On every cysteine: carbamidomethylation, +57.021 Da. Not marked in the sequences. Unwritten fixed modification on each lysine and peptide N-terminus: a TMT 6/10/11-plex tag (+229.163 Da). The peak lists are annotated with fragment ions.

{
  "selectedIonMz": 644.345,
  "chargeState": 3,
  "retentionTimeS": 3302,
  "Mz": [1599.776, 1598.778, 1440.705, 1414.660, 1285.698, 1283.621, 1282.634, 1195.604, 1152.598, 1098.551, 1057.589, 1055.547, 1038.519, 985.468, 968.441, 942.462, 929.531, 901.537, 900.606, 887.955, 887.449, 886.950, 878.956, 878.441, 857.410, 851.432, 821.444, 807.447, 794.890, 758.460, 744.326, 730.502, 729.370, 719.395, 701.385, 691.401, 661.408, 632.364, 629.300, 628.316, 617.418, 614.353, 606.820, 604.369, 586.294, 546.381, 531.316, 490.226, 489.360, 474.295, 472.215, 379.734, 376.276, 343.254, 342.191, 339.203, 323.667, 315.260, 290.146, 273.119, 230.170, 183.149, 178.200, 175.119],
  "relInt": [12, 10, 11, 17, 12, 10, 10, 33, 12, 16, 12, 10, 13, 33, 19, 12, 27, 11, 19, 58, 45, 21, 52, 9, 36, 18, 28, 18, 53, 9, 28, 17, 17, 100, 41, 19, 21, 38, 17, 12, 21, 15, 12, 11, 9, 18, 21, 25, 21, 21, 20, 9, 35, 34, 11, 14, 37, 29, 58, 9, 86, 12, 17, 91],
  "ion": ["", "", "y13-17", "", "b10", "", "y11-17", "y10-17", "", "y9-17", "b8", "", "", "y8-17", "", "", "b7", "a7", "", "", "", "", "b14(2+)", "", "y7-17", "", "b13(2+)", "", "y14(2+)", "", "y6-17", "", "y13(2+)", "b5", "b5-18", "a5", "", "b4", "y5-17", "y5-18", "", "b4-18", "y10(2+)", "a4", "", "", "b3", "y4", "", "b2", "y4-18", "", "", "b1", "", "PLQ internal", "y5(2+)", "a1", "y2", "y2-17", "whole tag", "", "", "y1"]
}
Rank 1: IMGTSPLQIDRAEDR, very strong
Molecular formula: C78[13C]4H140N23[15N]O27S
Theoretical neutral mass: 1930.0145 Da
From protein: Carbamoyl-phosphate synthase [ammonia], mitochondrial (Cps1, Q8C196)
Protein positions: 1075-1089
Protein's organism: Mus musculus
Precursor neutral mass: 1930.013 Da

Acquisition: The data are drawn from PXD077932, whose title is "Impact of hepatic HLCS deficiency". The sample originates from Mus musculus. Recorded for this sample: run type: fraction series; material: liver; genotype: Hlcs floxed; time: 24 h fasted; tmt mix: eGFP-injected control and iCre-injected Hlcs liver knockout; fraction: 4. Cleaved with trypsin. Peptides were fragmented with HCD and the spectra were recorded on Orbitrap Fusion Lumos.